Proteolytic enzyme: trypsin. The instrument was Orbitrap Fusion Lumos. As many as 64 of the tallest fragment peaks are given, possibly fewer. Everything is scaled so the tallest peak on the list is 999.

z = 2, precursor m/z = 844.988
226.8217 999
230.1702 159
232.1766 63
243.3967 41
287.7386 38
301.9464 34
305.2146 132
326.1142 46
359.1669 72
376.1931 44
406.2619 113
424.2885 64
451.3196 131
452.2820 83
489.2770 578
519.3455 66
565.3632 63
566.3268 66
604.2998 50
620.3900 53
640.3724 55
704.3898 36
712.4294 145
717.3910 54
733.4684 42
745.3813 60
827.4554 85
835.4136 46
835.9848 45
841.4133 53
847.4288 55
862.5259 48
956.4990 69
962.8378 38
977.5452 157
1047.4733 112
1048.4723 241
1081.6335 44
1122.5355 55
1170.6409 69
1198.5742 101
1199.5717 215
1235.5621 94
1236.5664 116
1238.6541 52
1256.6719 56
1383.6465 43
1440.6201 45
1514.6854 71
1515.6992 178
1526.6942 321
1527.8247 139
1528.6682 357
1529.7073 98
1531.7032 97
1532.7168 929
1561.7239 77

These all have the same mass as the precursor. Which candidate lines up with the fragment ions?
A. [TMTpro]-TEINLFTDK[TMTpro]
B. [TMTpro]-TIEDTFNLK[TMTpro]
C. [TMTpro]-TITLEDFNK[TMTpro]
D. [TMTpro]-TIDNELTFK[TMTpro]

Option C.

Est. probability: 0.99
Fragment ions:
ion	m/z
b6	977.5452
y3	712.4294
tag ion	305.2146
y1	451.3196
b1	406.2619
y4	827.4554
y7	1170.6409
y5	956.4990
b2	519.3455
y2	565.3632
b3	620.3900
b8	1238.6541
b5	862.5259
p-18(2+)	835.9848
b4	733.4684